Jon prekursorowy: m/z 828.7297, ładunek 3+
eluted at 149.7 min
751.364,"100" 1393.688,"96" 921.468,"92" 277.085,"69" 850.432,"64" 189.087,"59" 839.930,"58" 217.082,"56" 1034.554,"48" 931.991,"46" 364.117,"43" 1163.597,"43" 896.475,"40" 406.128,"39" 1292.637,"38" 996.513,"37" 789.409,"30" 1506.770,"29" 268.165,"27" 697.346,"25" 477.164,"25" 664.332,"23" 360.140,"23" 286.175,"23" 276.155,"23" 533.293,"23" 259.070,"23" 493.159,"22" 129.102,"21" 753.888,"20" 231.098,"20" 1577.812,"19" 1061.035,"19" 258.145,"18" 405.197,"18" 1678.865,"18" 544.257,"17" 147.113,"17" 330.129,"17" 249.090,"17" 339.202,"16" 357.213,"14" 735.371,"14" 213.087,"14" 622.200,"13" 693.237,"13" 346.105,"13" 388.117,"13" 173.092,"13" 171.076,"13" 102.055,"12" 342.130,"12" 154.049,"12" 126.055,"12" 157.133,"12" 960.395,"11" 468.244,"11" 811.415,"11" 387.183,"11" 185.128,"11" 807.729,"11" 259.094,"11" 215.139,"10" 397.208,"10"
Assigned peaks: 147.113 y1 +K, 276.155 y2 +E, 405.197 y3 +E, 533.293 y4 +K, 664.332 y5 +M, 751.364 y6 +S, 850.432 y7 +V, 921.468 y8 +A, 1034.554 y9 +L, 1163.597 y10 +E, 1292.637 y11 +E, 1393.688 y12 +T, 697.346 y12^2+, 1506.770 y13 +I, 753.888 y13^2+, 1577.812 y14 +A, 789.409 y14^2+, 1678.865 y15 +T, 839.930 y15^2+, 896.475 y16^2+ +L, 931.991 y17^2+ +A, 996.513 y18^2+ +E, 1061.035 y19^2+ +E, 217.082 b2 +SE, 364.117 b3 +M(+15.99), 493.159 b4 +E, 622.200 b5 +E, 693.237 b6 +A, 129.102 y1-H2O, 258.145 y2-H2O, 387.183 y3-H2O, 346.105 b3-H2O, 960.395 b9-H2O, 189.087 a2, 157.133 internal AL-CO, 173.092 internal TA, 185.128 internal AL, 213.087 internal TE-H2O, 215.139 internal LT, 231.098 internal TE, 249.090 internal EM(+15.99)-CO, 259.094 internal EE, 268.165 internal ALT-H2O, 277.085 internal EM(+15.99), 286.175 internal ALT, 330.129 internal EEA, 342.130 internal TEE-H2O, 357.213 internal ALTA, 360.140 internal TEE, 388.117 internal EM(+15.99)E-H2O, 406.128 internal EM(+15.99)E, 477.164 internal M(+15.99)EEA, 102.055 E immonium
Ranked matches:
1. SEM(+15.99)EEALTAITEELAVSMKEEK 99%
Mods: oxidation on M3
Formula: C103H174N24O42S2
Calculated mass: 2483.1659 Da
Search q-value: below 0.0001
Source protein: Neurofilament medium polypeptide (NEFM, P07197)
Taxon: Homo sapiens
Stretches of unproven order: S1-E2

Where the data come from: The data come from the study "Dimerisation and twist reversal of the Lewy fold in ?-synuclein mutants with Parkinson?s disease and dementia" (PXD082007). The origin of the sample is Homo sapiens. Sample details: material: brain; extract: sarkosyl-insoluble fraction; clinical group: Parkinson's disease; method: label-free LC-MS/MS, Q Exactive Plus. Peptides were produced with trypsin as the protease. These are HCD spectra.